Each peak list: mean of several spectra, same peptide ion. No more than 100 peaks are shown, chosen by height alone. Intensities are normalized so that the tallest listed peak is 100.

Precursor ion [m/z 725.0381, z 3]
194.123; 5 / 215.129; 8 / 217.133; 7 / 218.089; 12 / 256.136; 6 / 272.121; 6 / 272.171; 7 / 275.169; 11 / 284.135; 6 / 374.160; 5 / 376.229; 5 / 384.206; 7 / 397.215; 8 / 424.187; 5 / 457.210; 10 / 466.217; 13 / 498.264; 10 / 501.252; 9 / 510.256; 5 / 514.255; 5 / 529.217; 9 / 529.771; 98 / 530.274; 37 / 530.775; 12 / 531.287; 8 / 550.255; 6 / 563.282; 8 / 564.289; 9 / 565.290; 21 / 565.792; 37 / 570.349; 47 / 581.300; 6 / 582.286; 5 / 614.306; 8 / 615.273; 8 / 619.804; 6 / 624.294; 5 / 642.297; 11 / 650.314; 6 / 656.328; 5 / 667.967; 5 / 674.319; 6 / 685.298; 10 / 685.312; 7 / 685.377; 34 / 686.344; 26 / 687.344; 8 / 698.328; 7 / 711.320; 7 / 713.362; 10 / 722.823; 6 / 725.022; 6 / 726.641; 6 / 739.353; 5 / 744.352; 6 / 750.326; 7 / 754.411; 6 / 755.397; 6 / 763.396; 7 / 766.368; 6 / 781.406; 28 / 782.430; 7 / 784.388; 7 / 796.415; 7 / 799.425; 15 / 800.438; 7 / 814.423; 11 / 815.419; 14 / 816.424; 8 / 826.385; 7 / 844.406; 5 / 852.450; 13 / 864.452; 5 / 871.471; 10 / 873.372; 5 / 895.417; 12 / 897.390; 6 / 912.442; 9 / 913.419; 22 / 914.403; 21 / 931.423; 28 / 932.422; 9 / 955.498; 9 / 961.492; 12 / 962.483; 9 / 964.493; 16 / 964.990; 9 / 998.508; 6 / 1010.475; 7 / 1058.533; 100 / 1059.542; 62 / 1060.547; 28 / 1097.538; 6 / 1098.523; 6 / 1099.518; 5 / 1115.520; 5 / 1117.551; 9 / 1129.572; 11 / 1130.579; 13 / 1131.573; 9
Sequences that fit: {"NMPWITTSIAPFEDPVVQK": "99%"}
PTMs: none
Elemental formula: C100H153N23O29S
Calculated mass: 2172.0925 Da
Share of listed intensity explained: 64%
Bond coverage: 12 of 18
Residues the ladder does not order: N1-M2, P3-W4, P15-V17, Q18-K19
Peak labels:
a2 218.089
internal PW-28 256.136
y2 275.169
internal PW 284.135
internal PFE 374.160
internal PWI 397.215
internal PWIT 498.264
b4 529.217
y9^2 529.771
y9^2 M+1 530.274
y9^2 M+2 530.775
y10^2 565.290
y5 570.349
a5 614.306
b5-18 624.294
b5 642.297
y12-18^2 656.328
internal PFEDPV 685.312
y6 685.377
internal PWITTS 686.344
internal PWITTS M+1 687.344
precursor^3 725.022
y7-18 796.415
y7 814.423
b7-18 826.385
b7 844.406
b8-18 913.419
b8-17 914.403
b8 931.423
b8 M+1 932.422
y17-18^2 955.498
y8 961.492
y8 M+1 962.483
y17^2 964.493
y17^2 M+1 964.990
y9 1058.533
y9 M+1 1059.542
y9 M+2 1060.547
b10-18 1097.538
b10-17 1098.523
b10-17 M+1 1099.518
b10 1115.520
y10 1129.572
y10 M+1 1130.579
y10 M+2 1131.573

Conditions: The sample was taken from Zea mays. Fragmentation | CID.